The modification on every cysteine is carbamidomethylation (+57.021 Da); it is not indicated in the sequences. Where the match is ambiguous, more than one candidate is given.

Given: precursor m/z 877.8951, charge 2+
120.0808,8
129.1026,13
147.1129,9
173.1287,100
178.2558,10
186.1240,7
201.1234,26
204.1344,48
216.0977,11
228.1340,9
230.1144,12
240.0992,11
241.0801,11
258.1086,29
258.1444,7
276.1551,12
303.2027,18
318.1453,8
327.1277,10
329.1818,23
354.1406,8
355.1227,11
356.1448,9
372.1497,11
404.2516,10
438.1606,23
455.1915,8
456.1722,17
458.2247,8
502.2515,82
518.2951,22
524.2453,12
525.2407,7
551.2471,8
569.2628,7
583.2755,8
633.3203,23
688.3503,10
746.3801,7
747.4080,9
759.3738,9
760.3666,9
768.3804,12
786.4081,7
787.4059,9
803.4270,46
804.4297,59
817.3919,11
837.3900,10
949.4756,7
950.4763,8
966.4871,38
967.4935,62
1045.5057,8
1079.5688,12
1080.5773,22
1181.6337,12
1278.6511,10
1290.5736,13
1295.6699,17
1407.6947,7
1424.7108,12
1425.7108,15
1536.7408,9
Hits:
#1 FSTEGGMDIESVPEEK (90%)
Molecular formula: C74H115N17O30S | Calculated monoisotopic mass: 1753.7716 Da | Mass error: +2.3 ppm | Explained intensity: 16% | Bonds covered: 7 of 15 | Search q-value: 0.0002 | Residues whose order the peaks leave open: F1-E4, G5-M7, D8-I9, S11-V12, P13-E14
Assigned peaks:
immonium F 120.0808
y1-H2O 129.1026
y1 147.1129
y2-H2O 258.1444
y2 276.1551
b3-H2O 318.1453
y4 502.2515
y6 688.3503
y7 817.3919
y9 1045.5057
y12 1290.5736

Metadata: Sampled organism(s): Moorella thermoacetica ATCC 39073. Recorded for this sample: strain: ATCC 39073. The protein sample was treated with trypsin for digestion. Measured on Orbitrap Fusion Lumos (HCD).